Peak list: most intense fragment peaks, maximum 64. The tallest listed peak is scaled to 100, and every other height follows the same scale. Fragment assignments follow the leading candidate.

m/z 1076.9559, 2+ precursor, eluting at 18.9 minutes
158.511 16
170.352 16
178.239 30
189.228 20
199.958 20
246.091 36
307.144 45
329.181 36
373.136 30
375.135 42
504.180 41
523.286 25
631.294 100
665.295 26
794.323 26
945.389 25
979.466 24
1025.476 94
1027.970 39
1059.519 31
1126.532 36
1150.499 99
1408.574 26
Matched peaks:
246.091	b2
307.144	y2
373.136	internal NEE
375.135	b3
504.180	b4
665.295	y5
794.323	y6
945.389	y16-18^2
1150.499	y10
1408.574	y12
Interpretation: MNEEIQEEPATSEDKDC(cam)K - probable
Calculated mass: 2151.8936 Da | Mass error: +1.7 ppm | Explained intensity: 45% | Bond coverage: 8 of 17 | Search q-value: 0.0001 | Protein: Ankyrin-2 (Ank2, Q8C8R3) | Residues: 2683-2700

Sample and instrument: The sample was sourced from Mus musculus. Experimental condition: strain: C57; material: sensorimotor cortex homogenate; treatment: alpha-synuclein preformed fibrils; time: 3 months post-injection; extract: phosphopeptide enrichment (PolyMAC). Enzymatic digestion was performed using trypsin. Instrument: Orbitrap Fusion Lumos (fragmentation by HCD).